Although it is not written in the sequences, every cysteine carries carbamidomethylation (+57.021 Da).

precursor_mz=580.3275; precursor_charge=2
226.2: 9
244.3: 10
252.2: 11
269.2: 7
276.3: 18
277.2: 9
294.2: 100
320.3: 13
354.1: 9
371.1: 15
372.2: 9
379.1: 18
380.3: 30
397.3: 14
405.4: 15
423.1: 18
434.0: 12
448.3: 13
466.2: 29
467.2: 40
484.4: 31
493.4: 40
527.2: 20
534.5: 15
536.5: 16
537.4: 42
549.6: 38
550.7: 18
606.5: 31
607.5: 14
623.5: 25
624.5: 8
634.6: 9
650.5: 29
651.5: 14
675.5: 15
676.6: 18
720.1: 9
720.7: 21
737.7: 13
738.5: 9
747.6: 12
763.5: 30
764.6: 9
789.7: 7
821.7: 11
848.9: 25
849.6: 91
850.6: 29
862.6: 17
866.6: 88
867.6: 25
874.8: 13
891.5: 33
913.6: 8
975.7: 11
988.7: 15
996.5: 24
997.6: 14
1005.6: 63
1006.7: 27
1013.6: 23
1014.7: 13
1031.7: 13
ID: [+26.0157]-KNQLINEFK
Assignment confidence: good
Calculated mass: 1158.6397 Da
Backbone bonds with an ion: 7 of 8
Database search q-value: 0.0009
Protein: Small ribosomal subunit protein uS15 (rpsO, P21473)
Taxon: Bacillus subtilis
Measured neutral mass: 1158.640 Da
Residues whose order the peaks leave open: N6-E7
Fragment annotation: b2-NH3 = 252.2 | b2 = 269.2 | y2-H2O = 276.3 | y2 = 294.2 | b3-NH3 = 380.3 | b3 = 397.3 | b4-NH3 = 493.4 | y4 = 537.4 | b5-NH3 = 606.5 | b5-NH3 iso1 = 607.5 | b5 = 623.5 | b5 iso1 = 624.5 | y5 = 650.5 | y5 iso1 = 651.5 | y6 = 763.5 | y6 iso1 = 764.6 | b7 = 866.6 | b7 iso1 = 867.6 | y7 = 891.5 | y8 = 1005.6 | y8 iso1 = 1006.7 | b8 = 1013.6 | b8 iso1 = 1014.7

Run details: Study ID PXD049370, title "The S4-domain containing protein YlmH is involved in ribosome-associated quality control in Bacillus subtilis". Sample source (organism): Bacillus subtilis subsp. subtilis str. 168. enzyme=trypsin. The instrument in this experiment was Q Exactive Plus. Low-resolution MS/MS; allow 0.5 m/z on fragment masses.